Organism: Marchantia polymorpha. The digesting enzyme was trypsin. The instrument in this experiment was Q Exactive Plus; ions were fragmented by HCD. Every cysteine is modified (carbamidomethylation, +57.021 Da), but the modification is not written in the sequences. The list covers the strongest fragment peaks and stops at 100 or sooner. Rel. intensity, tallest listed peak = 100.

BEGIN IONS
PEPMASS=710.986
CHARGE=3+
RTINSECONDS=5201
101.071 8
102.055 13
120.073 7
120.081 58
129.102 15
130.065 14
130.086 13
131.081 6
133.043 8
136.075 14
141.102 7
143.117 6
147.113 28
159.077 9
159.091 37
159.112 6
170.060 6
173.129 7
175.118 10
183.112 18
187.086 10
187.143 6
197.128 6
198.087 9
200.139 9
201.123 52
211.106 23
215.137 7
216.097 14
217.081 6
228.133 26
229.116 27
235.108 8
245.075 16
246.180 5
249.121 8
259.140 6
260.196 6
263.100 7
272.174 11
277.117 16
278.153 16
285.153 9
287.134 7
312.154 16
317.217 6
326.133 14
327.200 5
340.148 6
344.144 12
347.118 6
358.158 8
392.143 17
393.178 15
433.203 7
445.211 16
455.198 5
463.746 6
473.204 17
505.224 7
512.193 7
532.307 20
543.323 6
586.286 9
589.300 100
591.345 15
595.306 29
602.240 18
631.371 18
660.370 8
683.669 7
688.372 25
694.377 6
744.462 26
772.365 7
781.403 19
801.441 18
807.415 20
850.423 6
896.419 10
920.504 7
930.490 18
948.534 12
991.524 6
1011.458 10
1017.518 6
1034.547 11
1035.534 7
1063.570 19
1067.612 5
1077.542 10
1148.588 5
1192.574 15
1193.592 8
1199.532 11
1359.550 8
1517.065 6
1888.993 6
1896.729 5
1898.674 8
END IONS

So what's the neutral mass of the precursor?
(m/z − 1.00728) × 3 = 2129.936 Da.

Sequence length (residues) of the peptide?
Residues: 19.

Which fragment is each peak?
y1+ +K 147.113; y2+ +V 246.180; y3+ +A 317.217; y3++ 159.112; y5+ +YD 595.306; y6+ +V 694.377; y7+ +S 781.403; y8+ +D 896.419; y9+ +D 1011.458; y11+ +ST 1199.532; y12+ +C 1359.550; b2+ +AS 159.077; b3+ +G 216.097; b4+ +A 287.134; b7+ +WLW 772.365; y1-H2O+ 129.102; y1-NH3+ 130.086; b3-H2O+ 198.087; b5-H2O+ 455.198; a2+ 131.081; a4+ 259.140; imm(C(cam)) 133.043; imm(Y) 136.075; imm(W) 159.091

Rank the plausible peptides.
ASGAWLWCSTDDSVYDAVK (confidence 0.99)
Probably co-isolated: EVDFELVPVDMK, 2+, precursor 710.85. Ions: b2+ 229.116; y2+ 278.153; b3+ 344.144; y3+ 393.178; y5+ 589.300; y8+ 930.490